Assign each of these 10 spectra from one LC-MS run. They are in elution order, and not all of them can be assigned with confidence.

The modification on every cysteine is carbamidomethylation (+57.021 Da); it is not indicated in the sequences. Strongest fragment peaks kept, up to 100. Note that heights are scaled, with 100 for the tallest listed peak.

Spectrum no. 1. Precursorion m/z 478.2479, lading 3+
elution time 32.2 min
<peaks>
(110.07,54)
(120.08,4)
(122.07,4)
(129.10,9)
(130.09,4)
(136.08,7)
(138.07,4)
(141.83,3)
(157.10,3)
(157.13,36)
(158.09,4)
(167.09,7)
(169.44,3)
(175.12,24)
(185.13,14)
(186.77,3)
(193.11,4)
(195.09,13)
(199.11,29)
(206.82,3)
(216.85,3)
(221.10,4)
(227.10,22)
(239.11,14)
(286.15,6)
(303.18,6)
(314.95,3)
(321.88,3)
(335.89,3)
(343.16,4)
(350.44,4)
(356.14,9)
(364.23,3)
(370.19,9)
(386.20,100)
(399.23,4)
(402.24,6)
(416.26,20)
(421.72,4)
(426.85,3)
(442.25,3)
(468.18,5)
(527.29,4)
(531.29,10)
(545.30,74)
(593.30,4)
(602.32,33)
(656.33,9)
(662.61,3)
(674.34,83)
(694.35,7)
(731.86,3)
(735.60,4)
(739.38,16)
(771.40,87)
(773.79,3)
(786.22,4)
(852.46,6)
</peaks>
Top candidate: THNDLLHAENIR (almost certain)
Source protein: Ezrin a (EZR, A0A671WU50); Precursor neutral mass: 1431.722 Da
Fragment matches: imm(H) at 110.07, y5 at 602.32, y1 at 175.12, y6 at 739.38, b2 at 239.11, y4 at 531.29, y6^2 at 370.19, b6 at 694.35, y3 at 402.24, y7 at 852.46, b4 at 468.18, int. NDL at 343.16, y1-NH3 at 158.09, b2-H2O at 221.10, int. LLH at 364.23

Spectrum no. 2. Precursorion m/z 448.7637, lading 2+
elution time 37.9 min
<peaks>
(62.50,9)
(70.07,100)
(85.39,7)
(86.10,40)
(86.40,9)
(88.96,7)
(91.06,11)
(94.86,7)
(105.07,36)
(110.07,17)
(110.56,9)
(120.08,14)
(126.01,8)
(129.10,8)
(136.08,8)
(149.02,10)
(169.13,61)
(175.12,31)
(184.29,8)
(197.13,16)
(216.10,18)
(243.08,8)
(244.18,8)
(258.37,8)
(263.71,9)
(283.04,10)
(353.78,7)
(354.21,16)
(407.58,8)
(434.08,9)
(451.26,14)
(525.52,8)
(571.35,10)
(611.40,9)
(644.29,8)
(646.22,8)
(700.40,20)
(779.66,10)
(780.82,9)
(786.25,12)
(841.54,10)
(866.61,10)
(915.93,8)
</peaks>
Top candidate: PVESLPVR (more likely than not)
Precursor neutral mass: 895.513 Da
Fragment matches: imm(P) at 70.07, a2 at 169.13, imm(L/I) at 86.10, y1 at 175.12, y6 at 700.40, b2 at 197.13, y3-NH3 at 354.21, y5 at 571.35

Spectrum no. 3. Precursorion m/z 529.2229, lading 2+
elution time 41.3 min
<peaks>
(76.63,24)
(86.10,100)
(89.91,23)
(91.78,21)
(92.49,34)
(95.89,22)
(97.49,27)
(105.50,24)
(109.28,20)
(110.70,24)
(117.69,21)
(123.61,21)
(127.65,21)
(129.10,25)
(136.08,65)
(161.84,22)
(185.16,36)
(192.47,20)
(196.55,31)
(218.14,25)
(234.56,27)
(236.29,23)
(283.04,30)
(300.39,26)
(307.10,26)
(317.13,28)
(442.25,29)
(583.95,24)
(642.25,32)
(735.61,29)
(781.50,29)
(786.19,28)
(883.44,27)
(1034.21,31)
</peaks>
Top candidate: VCGVCCRF (highly likely)
Source protein: Hepcidin (hamp, B2RFG6); Precursor neutral mass: 1056.431 Da
Fragment matches: y4 at 642.25, b3 at 317.13

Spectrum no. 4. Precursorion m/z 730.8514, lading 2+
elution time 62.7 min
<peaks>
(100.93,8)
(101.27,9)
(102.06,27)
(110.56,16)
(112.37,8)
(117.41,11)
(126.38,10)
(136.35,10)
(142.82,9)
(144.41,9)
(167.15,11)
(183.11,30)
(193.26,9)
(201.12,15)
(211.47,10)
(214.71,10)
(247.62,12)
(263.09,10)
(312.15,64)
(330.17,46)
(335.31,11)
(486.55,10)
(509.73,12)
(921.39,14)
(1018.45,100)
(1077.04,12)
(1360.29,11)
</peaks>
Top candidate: LSEIPSDLSDCPK (highly likely)
Source protein: Leucine rich repeat containing 47 (LRRC47, A0A671U3E4); Precursor neutral mass: 1459.688 Da
Fragment matches: y9 at 1018.45, b3-H2O at 312.15, b3 at 330.17, b2-H2O at 183.11, imm(E) at 102.06, b2 at 201.12, y8 at 921.39, y9^2 at 509.73

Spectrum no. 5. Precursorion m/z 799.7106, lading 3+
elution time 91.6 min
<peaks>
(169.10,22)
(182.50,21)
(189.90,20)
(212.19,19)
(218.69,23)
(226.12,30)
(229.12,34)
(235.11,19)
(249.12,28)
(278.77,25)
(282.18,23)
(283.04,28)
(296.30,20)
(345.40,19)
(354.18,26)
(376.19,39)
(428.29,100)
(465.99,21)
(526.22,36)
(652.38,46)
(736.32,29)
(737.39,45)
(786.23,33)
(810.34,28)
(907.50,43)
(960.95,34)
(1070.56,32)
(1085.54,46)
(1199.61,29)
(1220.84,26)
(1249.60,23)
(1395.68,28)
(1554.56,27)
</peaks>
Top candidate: LDFTPQQGDFYSCSVSHPALK (highly likely)
Precursor neutral mass: 2396.110 Da
Fragment matches: y4 at 428.29, y6 at 652.38, y10 at 1085.54, b3 at 376.19, int. PQQGD at 526.22, y17^2 at 960.95, b2 at 229.12, y12 at 1395.68, int. PQQ at 354.18, int. PAL at 282.18

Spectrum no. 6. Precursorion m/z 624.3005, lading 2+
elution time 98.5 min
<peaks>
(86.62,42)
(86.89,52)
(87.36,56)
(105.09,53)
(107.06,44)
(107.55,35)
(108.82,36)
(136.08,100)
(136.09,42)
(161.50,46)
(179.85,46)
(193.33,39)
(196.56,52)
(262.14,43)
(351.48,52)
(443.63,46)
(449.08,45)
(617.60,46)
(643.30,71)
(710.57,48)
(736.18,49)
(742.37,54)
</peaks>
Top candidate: INDYVFSFDK (highly likely)
Source protein: Arginine--tRNA ligase, cytoplasmic (RARS1, A0A671U902); Precursor neutral mass: 1246.586 Da
Fragment matches: imm(Y) at 136.08, y5 at 643.30, y6 at 742.37, y2 at 262.14

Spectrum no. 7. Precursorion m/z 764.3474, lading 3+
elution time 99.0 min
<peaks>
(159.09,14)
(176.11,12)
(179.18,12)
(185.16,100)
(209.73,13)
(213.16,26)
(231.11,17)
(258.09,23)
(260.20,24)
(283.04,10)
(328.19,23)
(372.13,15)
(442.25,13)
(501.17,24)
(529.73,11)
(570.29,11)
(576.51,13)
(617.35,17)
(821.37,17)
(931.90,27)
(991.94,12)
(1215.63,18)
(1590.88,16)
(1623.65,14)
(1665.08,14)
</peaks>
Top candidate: IVDTPCNEMNTDHFLDEIK (highly likely)
Source protein: Aminopeptidase like 1 (NPEPL1, A0A671YI76); Precursor neutral mass: 2290.020 Da
Fragment matches: a2 at 185.16, y15^2 at 931.90, b2 at 213.16, int. PCNE at 501.17, y2 at 260.20, int. PC at 258.09, b3 at 328.19, y5 at 617.35, int. PCN at 372.13

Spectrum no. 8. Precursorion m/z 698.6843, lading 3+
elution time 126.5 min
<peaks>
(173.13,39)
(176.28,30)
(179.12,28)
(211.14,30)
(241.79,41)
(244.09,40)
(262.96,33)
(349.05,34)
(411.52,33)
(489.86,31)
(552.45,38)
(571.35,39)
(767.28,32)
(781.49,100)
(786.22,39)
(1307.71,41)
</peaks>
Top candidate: ENMIGMSFTNTSPLVVPTR (about even)
Precursor neutral mass: 2093.031 Da
Fragment matches: y7 at 781.49, b2 at 244.09, y5 at 571.35

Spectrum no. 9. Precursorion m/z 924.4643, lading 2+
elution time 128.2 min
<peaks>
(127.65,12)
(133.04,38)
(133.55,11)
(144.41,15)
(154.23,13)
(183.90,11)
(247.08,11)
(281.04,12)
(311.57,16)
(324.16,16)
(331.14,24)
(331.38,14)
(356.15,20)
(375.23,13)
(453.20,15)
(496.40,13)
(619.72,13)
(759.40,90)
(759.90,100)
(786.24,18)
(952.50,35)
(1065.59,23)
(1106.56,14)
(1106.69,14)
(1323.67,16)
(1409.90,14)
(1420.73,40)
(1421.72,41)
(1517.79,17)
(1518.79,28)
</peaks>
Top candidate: IGCPPEEITFLTDVTR (highly likely)
Source protein: Enolase-phosphatase E1 (ENOPH1, A0A671WKJ3); Precursor neutral mass: 1846.914 Da
Fragment matches: y13^2 13C at 759.90, y13^2 at 759.40, y12 13C at 1421.72, y12 at 1420.73, imm(C(cam)) at 133.04, y8 at 952.50, y13 13C at 1518.79, b3 at 331.14, y9 at 1065.59, int. PEE at 356.15, y13 at 1517.79, int. PPE at 324.16, y11 at 1323.67, int. PPEE at 453.20, y3 at 375.23

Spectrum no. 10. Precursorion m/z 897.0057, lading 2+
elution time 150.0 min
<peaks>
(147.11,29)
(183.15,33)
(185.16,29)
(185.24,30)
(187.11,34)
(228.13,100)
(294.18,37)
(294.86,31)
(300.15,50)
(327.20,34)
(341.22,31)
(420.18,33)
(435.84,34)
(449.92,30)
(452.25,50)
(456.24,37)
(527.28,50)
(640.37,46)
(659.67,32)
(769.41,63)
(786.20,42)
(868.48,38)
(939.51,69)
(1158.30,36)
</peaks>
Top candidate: GGLVEIEAVAVLGPLTSAP (highly likely)
Source protein: 2-iminobutanoate/2-iminopropanoate deaminase (RIDA, A0A671VBT4); Precursor neutral mass: 1791.997 Da
Fragment matches: b3 at 228.13, b10 at 939.51, b8 at 769.41, int. EAV at 300.15, b9 at 868.48, b5 at 456.24, b4 at 327.20, y2 at 187.11, int. AVAV at 341.22

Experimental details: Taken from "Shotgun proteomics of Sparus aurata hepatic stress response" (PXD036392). Organism of origin: Sparus aurata. Label-free shotgun proteomics of gilthead seabream liver to characterise the hepatic stress response. Three separate trials (overcrowding, repeated net handling with air exposure, and hypoxia) each compared a control group with a challenged group in triplicate tanks, with two fish sampled per tank. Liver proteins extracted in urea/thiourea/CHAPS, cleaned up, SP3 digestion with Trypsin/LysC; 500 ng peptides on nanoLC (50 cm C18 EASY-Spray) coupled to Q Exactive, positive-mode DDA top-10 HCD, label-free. The sample: material: liver; trial: net handling; time: 45 days. Proteolysis: trypsin. The measurements were made on Q Exactive.